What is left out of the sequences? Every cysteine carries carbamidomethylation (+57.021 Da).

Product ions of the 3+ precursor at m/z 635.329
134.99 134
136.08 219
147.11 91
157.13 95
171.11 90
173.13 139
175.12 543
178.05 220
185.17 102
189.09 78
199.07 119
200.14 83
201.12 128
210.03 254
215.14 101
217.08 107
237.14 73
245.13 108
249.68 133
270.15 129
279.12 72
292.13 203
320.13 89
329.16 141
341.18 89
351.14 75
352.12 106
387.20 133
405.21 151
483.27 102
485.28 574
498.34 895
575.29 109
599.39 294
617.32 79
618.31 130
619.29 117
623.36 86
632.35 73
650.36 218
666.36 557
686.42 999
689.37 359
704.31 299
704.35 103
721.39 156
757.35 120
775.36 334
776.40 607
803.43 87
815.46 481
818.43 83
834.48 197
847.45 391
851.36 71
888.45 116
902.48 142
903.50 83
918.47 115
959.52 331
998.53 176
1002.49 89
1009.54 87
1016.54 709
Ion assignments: 175.12 (y1) | 498.34 (y4) | 249.68 (y4²⁺) | 599.39 (y5) | 686.42 (y6) | 815.46 (y7) | 959.52 (y9) | 1016.54 (y10) | 200.14 (b2) | 775.36 (b9) | 888.45 (b10) | 1002.49 (b12) | 998.53 (y10-H2O) | 757.35 (b9-H2O) | 171.11 (int LG) | 189.09 (int TS) | 199.07 (int SE-H2O) | 217.08 (int SE)
ID: AKGSGGTSELGGSESTPLLR [99%]
PTMs: none; Molecular formula: C78H134N24O31; Monoisotopic mass: 1902.9647 Da; Explained intensity: 43%; Bonds covered: 10 of 19; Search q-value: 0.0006; Protein: Protein CCC1 (CCC1, P47818); Location: 17-36; Organism: Saccharomyces cerevisiae; Precursor neutral mass: 1902.965 Da

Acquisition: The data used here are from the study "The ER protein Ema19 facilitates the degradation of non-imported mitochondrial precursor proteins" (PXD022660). The study's record names Chlamydomonas reinhardtii and Saccharomyces cerevisiae. The digesting enzyme was trypsin. Which instrument? Q Exactive HF. Fragment m/z values are singly charged equivalents where a charge could be assigned, and as recorded otherwise.